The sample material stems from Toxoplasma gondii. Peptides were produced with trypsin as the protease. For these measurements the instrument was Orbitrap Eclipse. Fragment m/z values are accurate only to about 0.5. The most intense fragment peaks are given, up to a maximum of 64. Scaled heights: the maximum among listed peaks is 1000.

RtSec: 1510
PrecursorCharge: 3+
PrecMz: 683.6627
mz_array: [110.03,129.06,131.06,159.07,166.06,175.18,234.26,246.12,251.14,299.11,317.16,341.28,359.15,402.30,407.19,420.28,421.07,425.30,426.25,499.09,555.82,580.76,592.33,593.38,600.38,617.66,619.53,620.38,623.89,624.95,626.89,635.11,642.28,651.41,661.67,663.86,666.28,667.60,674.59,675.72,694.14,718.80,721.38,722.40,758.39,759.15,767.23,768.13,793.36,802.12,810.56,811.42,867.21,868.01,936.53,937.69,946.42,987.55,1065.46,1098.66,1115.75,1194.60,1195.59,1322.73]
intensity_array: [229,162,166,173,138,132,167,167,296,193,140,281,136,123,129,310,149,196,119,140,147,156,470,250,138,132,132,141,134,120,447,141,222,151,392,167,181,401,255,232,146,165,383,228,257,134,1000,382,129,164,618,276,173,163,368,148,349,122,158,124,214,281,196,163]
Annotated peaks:
| m/z | ion |
|---|---|
| 767.23 | y(14)++ |
| 810.56 | y(15)++ |
| 592.33 | y(6) |
| 661.67 | y(12)++ |
| 721.38 | y(7) |
| 936.53 | y(9) |
| 946.42 | y(18)++ |
| 420.28 | y(4) |
| 1194.60 | y(11) |
| 722.40 | y(7) isotope |
| 1195.59 | y(11) isotope |
| 425.30 | y(8)++ |
| 159.07 | b(2) |
| 867.21 | y(16)++ |
| 246.12 | y(2) |
| 131.06 | a(2) |
| 718.80 | y(13)++ |
| 1322.73 | y(12) |
| 1065.46 | y(10) |
| 937.69 | y(9) isotope |
| 317.16 | b(4) |
| 175.18 | y(1) |
| 402.30 | y(4)-H2O or a(5) |
Best hit: ASGTLSPLKEESQEGDSSAR
Probability correct: 0.99
Elemental formula: C82H137N25O36
Monoisotopic mass: 2047.9658 Da
Precursor error: +0.2 ppm
Share of listed intensity explained: 45%
Bond coverage: 15 of 19
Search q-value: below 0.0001
Protein match: PP-loop family protein (TGME49_215100, S8EZD0)
Protein positions: 2333-2352
Measured neutral mass: 2047.966 Da
Residues the ladder does not order: A1-S2, G3-T4, G15-D16